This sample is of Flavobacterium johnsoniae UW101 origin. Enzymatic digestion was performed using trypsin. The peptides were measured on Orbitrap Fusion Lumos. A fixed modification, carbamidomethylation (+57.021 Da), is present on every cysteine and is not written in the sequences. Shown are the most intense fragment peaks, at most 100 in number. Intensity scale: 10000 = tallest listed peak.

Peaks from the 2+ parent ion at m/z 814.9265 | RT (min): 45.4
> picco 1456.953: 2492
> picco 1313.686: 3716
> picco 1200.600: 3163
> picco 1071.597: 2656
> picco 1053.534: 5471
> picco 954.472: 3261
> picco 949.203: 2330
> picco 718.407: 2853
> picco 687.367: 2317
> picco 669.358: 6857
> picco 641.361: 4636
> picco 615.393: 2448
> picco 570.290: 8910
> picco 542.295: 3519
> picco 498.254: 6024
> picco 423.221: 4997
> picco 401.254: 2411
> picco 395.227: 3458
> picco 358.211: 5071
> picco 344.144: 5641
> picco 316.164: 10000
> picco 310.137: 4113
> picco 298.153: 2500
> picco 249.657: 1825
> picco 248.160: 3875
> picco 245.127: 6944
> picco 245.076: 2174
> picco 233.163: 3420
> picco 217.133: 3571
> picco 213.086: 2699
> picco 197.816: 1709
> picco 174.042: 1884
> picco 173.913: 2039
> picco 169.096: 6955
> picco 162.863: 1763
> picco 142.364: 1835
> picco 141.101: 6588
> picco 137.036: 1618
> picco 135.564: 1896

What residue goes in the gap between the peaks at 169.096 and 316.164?
Gap: 147.068 | Match: phenylalanine (F) | Residue mass: 147.068

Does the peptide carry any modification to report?
No, none.

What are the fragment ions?
- 248.16: y2
- 498.25: y4
- 954.47: y8
- 1053.53: y9
- 1200.60: y10
- 1313.69: y11
- 169.10: b2
- 316.16: b3
- 298.15: b3-H2O
- 141.10: a2
- 344.14: internal VDE
- 358.21: internal PFL

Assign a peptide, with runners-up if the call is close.
APFLFVDEVISYTK
Assignment confidence: near certain
Also possible: none close

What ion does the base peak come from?
m/z 316.164 = b3; the first 3 residues (APF), charge 1+.

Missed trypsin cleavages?
Zero missed sites.

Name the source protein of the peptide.
Beta-hydroxyacyl-(Acyl-carrier-protein) dehydratase, FabA/FabZ (Fjoh_4689, A5FAT7), residues 13 to 26.

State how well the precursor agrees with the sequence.
That is an error of -6.9 ppm, since the calculated m/z is 814.9322.